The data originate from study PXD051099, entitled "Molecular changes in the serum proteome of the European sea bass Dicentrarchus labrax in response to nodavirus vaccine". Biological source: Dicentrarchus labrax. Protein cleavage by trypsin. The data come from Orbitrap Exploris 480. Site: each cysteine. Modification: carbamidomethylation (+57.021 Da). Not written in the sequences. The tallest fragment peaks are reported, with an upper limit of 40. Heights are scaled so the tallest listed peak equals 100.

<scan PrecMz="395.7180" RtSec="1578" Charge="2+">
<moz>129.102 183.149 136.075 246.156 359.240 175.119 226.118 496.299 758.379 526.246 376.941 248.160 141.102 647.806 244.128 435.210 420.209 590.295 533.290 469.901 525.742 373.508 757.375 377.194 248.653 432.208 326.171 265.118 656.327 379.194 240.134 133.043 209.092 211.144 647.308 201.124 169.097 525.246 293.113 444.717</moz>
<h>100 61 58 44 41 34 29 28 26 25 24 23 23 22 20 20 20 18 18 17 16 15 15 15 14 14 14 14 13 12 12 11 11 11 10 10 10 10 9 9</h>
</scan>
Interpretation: GSLLGDTK
Estimated probability: 0.90
Calculated mass: 789.4232 Da
Explained intensity: 19%
Bond coverage: 3 of 7
Protein match: Fibrinogen C-terminal domain-containing protein (fga, A0A8C4DM08)
Protein positions: 408-415
Organism: Dicentrarchus labrax
Residues the ladder does not order: G1-L3, G5-D6, T7-K8
Identified fragments:
mz,ion
129.102,y1-H2O
248.160,y2
420.209,y4
533.290,y5
240.134,b3-H2O